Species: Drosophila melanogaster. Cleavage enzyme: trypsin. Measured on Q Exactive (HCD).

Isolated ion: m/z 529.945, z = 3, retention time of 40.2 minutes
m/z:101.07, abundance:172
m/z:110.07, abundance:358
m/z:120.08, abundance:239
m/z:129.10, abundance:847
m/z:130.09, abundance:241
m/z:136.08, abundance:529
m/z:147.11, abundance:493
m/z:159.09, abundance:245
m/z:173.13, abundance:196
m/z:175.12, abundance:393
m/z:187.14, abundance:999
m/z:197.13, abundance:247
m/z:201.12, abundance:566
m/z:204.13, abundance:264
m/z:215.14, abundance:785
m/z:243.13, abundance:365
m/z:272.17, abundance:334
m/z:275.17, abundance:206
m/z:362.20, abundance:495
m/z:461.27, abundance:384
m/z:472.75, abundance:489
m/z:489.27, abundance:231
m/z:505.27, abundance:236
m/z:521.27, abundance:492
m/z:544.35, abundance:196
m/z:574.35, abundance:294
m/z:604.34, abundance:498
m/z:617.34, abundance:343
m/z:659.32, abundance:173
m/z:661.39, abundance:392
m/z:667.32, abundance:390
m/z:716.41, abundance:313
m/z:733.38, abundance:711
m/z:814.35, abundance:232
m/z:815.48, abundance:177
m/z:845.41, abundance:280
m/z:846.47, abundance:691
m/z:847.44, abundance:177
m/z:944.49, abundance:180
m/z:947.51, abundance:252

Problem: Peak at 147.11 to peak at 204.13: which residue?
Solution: The step is 57.02; glycine (G) has residue mass 57.02 and matches it.

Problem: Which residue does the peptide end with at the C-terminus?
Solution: Lysine (K).

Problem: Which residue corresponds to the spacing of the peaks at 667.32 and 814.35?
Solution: The observed gap, 147.03, agrees with the residue mass of methionine (M) with oxidation, 147.04.

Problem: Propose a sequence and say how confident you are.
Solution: {"INHSSAGM[Oxidation]LSLVSAGK": 0.99}

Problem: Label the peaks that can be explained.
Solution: 110.07 immonium H, 129.10 y1-H2O, 130.09 y1-NH3, 147.11 y1, 204.13 y2, 275.17 y3, 362.20 y4, 461.27 y5, 574.35 y6, 661.39 y7, 667.32 b7, 814.35 b8

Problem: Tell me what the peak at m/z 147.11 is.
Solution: m/z: 147.11 | Ion: y1 | Description: the last residue (K), charge 1+

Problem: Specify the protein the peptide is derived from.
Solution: Peptidyl-prolyl cis-trans isomerase (Ppil4, Q9XYZ6), residues 86 to 101.

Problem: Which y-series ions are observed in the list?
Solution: y1, y2, y3, y4, y5, y6 and y7.

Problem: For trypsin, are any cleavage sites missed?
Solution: No, none.